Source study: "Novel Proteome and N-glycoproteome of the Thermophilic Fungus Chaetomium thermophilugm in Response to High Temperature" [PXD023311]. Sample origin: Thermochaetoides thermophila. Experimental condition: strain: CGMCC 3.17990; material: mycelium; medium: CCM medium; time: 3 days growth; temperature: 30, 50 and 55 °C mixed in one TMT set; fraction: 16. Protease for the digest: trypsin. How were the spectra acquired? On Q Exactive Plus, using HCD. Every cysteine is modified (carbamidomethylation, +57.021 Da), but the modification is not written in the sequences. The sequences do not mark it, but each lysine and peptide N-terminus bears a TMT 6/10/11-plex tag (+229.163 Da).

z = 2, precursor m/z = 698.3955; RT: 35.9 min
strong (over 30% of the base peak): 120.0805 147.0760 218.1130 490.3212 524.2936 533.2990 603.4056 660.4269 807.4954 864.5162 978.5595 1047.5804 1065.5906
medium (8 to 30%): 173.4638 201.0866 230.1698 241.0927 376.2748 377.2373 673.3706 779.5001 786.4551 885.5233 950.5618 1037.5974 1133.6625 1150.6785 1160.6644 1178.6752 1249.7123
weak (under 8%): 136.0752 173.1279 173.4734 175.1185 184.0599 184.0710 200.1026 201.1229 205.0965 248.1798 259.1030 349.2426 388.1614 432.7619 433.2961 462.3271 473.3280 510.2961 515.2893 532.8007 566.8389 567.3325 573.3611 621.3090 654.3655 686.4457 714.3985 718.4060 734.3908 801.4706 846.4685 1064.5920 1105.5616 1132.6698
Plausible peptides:
  FLLGFGNSLAQ - 85%
  FILGFGNSLAQ - 15%
Mass error: +0.3 ppm | Bonds covered: 10 of 10 | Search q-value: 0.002 | Measured neutral mass: 1394.776 Da | Order not fixed by the main ion series: none
Peak assignments for the leading candidate: 660.43 [b(4)] | 1065.59 [b(8)] | 147.08 [y(1)] | 1047.58 [b(8)-H2O] | 218.11 [y(2)] | 807.50 [b(5)] | 603.41 [b(3)] | 864.52 [b(6)] | 978.56 [b(7)] | 490.32 [b(2)] | 120.08 [imm F] | 1178.68 [b(9)] | 1037.60 [a(8)] | 201.09 [y(2)-NH3] | 377.24 [b(1)] | 779.50 [a(5)] | 230.17 [intact tag] | 1150.68 [a(9)] | 1249.71 [b(10)] | 241.09 [internal GNS-H2O] | 1160.66 [b(9)-H2O] | 950.56 [a(7)] | 259.10 [internal GNS] | 201.12 [internal SL] | 349.24 [a(1)] | 173.13 [internal SL-CO] | 462.33 [a(2)] | 205.10 [internal GF] | 200.10 [y(2)-H2O]